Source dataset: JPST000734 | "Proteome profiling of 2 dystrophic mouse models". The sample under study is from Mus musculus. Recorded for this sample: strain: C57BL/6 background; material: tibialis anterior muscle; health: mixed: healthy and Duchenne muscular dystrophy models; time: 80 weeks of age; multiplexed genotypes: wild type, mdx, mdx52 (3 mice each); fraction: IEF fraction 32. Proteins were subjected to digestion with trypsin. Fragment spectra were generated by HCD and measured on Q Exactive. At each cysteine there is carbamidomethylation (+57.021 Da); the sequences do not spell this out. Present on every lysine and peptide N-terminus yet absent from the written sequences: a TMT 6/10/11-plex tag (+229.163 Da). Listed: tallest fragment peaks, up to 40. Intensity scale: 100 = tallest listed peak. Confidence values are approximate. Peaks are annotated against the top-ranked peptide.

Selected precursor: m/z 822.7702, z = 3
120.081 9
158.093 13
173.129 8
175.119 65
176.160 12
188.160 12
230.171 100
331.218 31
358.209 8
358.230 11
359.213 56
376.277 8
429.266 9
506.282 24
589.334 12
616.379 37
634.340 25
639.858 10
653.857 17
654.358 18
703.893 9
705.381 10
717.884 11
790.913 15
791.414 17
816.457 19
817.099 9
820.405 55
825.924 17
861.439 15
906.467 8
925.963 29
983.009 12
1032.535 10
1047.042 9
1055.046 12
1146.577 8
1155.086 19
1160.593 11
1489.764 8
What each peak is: 175.119: y1+ | 616.379: y5+ | 816.457: y7+ | 1032.535: y9+ | 1160.593: y10+ | 359.213: b1+ | 506.282: b2+ | 634.340: b3+ | 705.381: b4+ | 820.405: b5+ | 589.334: b6++ | 653.857: b7++ | 717.884: b8++ | 825.924: b10++ | 861.439: b11++ | 925.963: b12++ | 158.093: y1-NH3+ | 358.209: y3-NH3+ | 331.218: a1+ | 817.099: precursor-NH3+++ | 120.081: imm. F | 230.171: cleaved tag | 654.358: b7++ isotope
Peptide matches:
  EFQADKEQSEAELQTVR, 99%
Matched intensity: 76%
Bonds covered: 12 of 16
Protein match: Calcium-binding and coiled-coil domain-containing protein 1 (Calcoco1, Q8CGU1)
Residues: 274-290
Taxon: Mus musculus
Order taken from the database: S9-E10, L13-V16